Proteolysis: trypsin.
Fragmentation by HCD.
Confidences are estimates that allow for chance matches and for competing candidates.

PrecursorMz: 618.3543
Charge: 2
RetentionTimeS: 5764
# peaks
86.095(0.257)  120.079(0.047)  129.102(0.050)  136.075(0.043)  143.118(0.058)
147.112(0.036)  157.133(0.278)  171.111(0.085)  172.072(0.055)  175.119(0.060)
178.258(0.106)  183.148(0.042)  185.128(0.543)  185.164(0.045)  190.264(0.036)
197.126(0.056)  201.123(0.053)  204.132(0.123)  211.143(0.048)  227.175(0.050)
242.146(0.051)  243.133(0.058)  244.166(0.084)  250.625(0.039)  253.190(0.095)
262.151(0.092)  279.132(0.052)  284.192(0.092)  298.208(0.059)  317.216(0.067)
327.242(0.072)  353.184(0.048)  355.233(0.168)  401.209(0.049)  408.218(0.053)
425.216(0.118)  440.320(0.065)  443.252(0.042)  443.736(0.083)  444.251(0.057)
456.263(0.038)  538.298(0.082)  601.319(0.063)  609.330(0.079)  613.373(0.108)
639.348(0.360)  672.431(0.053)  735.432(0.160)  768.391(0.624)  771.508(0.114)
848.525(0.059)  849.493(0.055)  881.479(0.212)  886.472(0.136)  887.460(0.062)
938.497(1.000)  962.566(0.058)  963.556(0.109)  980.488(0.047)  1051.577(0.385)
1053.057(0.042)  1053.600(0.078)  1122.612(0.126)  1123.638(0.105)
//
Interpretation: LALGLETLYSR (prob. 99%)
Mass error: +1.5 ppm | Matched intensity: 60% | Specificity: one end was not made by the enzyme
Peak identities:
- 938.497: y8
- 768.391: y6
- 185.128: b2
- 1051.577: y9
- 639.348: y5
- 157.133: a2
- 86.095: imm. L/I
- 881.479: y7
- 355.233: b4
- 1122.612: y10
- 425.216: y3
- 262.151: y2
- 171.111: internal LG
- 538.298: y4
- 175.119: y1
- 298.208: b3
- 143.118: internal LG-CO
- 243.133: internal LE
- 136.075: imm. Y